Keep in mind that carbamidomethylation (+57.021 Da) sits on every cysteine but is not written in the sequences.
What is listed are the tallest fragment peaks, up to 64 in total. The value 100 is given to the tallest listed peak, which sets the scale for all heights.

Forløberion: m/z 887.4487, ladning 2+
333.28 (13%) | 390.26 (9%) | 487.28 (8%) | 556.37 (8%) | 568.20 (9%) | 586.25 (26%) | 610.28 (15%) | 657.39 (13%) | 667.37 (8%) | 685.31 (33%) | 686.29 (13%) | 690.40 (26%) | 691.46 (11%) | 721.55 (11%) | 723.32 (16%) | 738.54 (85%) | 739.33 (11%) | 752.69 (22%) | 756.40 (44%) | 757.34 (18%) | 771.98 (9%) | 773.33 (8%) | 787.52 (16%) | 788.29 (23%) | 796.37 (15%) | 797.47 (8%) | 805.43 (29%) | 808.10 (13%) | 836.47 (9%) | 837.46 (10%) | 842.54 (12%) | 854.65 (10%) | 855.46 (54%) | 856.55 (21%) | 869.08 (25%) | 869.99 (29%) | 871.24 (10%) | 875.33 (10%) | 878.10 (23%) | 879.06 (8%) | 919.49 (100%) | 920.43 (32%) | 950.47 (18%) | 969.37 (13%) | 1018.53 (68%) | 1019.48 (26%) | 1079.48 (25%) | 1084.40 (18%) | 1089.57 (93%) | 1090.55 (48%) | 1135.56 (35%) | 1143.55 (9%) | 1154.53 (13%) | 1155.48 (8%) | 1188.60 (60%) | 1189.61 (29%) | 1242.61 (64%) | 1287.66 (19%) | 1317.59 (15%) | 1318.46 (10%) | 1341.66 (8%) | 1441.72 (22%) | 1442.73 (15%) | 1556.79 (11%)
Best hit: EDIEVVAVNDPFIDAK (high)
Modifications: none
Theoretical neutral mass: 1772.8832 Da
Bond coverage: 9 of 15
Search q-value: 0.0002
From protein: Glyceraldehyde-3-phosphate dehydrogenase (KP509_08G060200, A0A8T2U630)
Protein's organism: Ceratopteris richardii
Observed mass: 1772.883 Da
Order taken from the database: E1-E4, P11-I13, A15-K16
Ion assignments: 919.49 [y8] | 1089.57 [y10] | 1018.53 [y9] | 1188.60 [y11] | 855.46 [b8] | 1090.55 [y10 M+1] | 756.40 [b7] | 685.31 [b6] | 920.43 [y8 M+1] | 805.43 [y7] | 1189.61 [y11 M+1] | 1019.48 [y9 M+1] | 690.40 [y6] | 586.25 [b5] | 1441.72 [b13] | 856.55 [b8 M+1] | 1287.66 [y12] | 1084.40 [b10] | 757.34 [b7 M+1] | 1442.73 [b13 M+1] | 969.37 [b9] | 333.28 [y3] | 686.29 [b6 M+1] | 657.39 [a6] | 691.46 [y6 M+1] | 1556.79 [b14] | 837.46 [b8-H2O] | 568.20 [b5-H2O] | 487.28 [b4] | 667.37 [b6-H2O]

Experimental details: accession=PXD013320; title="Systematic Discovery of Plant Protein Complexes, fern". The sample derives from Ceratopteris richardii. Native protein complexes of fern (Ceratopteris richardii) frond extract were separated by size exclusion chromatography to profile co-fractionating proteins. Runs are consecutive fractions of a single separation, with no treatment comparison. For digestion, trypsin was used. Acquired on Orbitrap Fusion. Expect fragment mass errors of up to 0.5 m/z.